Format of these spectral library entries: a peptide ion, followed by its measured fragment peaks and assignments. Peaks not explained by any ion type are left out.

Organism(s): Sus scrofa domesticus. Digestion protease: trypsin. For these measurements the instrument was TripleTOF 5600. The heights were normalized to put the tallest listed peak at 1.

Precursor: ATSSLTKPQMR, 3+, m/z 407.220
145.097 ... 0.213 [a2]
173.093 ... 0.145 [b2]
242.113 ... 0.056 [b3-H2O]
306.160 ... 0.065 [y2]
401.217 ... 0.213 [parent-H2O³⁺]
437.245 ... 0.111 [y7²⁺]
515.276 ... 0.056 [y9-H2O²⁺]
531.269 ... 0.846 [y4]
659.358 ... 0.148 [y5]
760.408 ... 0.250 [y6]
873.490 ... 0.052 [y7]
960.531 ... 0.222 [y8]
1029.537 ... 0.113 [y9-H2O]
1047.562 ... 1.000 [y9]
1148.609 ... 0.109 [y10]
Conf.: 99%

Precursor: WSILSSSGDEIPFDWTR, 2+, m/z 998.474
159.094 ... 0.038 [W immonium]
175.122 ... 0.038 [y1]
246.123 ... 0.044 [a2]
256.107 ... 0.200 [b2-H2O]
274.118 ... 0.264 [b2]
369.191 ... 0.251 [b3-H2O]
387.195 ... 0.108 [b3]
462.248 ... 0.226 [y3]
577.262 ... 0.076 [y4]
674.342 ... 0.050 [b6]
724.336 ... 0.038 [y5]
804.370 ... 0.063 [y6-NH3]
821.389 ... 1.000 [y6]
933.428 ... 0.038 [b9]
934.477 ... 0.183 [y7]
1062.474 ... 0.038 [b10]
1063.508 ... 0.150 [y8]
1175.556 ... 0.119 [b11]
1235.583 ... 0.326 [y10]
1322.591 ... 0.295 [y11]
1409.637 ... 0.496 [y12]
1496.651 ... 0.641 [y13]
Conf.: 99%

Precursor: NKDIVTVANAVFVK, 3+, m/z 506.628
147.112 ... 0.074 [y1]
173.129 ... 0.085 [internal-VT-CO]
186.088 ... 0.040 [internal-AN]
201.125 ... 0.051 [internal-VT]
229.119 ... 0.035 [internal-DI]
243.144 ... 0.040 [b2]
246.182 ... 0.058 [y2]
257.126 ... 0.058 [internal-ANA]
336.190 ... 0.075 [b6²⁺]
340.165 ... 0.043 [b3-H2O]
356.194 ... 0.045 [internal-VANA]
358.178 ... 0.092 [b3]
374.720 ... 0.048 [y7²⁺]
376.719 ... 0.118 [b7-H2O²⁺]
385.726 ... 0.064 [b7²⁺]
393.251 ... 0.224 [y3]
421.241 ... 0.093 [b8²⁺]
429.237 ... 0.043 [internal-DIVT]
432.223 ... 0.043 [internal-NAVF]
471.255 ... 0.316 [b4]
492.321 ... 0.225 [y4]
500.624 ... 0.045 [parent-H2O³⁺]
513.781 ... 0.041 [b10²⁺]
563.357 ... 0.171 [y5]
570.321 ... 0.393 [b5]
653.361 ... 0.478 [b6-H2O]
660.375 ... 0.041 [y6-NH3]
671.374 ... 0.513 [b6]
677.395 ... 0.622 [y6]
731.406 ... 0.108 [y7-NH3]
748.434 ... 1.000 [y7]
752.438 ... 0.052 [b7-H2O]
770.440 ... 0.246 [b7]
830.478 ... 0.046 [y8-NH3]
847.505 ... 0.288 [y8]
931.529 ... 0.058 [y9-NH3]
948.551 ... 0.193 [y9]
Conf.: 99%